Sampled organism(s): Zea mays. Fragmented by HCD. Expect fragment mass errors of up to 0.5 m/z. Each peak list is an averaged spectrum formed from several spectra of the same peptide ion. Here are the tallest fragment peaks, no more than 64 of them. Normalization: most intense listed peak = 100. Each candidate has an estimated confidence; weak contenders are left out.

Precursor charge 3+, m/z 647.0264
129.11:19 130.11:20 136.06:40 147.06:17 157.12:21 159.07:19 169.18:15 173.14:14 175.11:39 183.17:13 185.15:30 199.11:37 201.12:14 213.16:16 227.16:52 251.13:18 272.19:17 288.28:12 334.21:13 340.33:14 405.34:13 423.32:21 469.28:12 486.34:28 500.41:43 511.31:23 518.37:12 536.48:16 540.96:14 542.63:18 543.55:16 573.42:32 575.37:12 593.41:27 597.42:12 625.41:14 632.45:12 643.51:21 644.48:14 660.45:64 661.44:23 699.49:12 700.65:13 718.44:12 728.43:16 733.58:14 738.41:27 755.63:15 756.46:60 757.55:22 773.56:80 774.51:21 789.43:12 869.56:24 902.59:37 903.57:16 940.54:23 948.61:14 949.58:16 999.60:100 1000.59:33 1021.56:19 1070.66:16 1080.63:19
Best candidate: IHTAIGYIAPELSSPTLR, probability 0.99
Calculated mass: 1938.0575 Da
Intensity explained: 59%
Stretches of unproven order: I1-H2, T3-A4, P15-T16
Explained peaks: y9 = 999.60, y7 = 773.56, y6 = 660.45, b7 = 756.46, y9 2+ = 500.41, Imm-Y = 136.06, y1 = 175.11, y8 = 902.59, y9 13C = 1000.59, y5 = 573.42, y4 = 486.34, b7-H2O = 738.41, b6 = 593.41, b8 = 869.56, b9 = 940.54, y6 13C = 661.44, b7 13C = 757.55, b4 = 423.32, y7 13C = 774.51, b2 = 251.13, b5 = 536.48, a7 = 728.43, y8 13C = 903.57, y10 = 1070.66, b4-H2O = 405.34, b3-H2O = 334.21, b14-H2O 2+ = 718.44, b5-H2O = 518.37, y2 = 288.28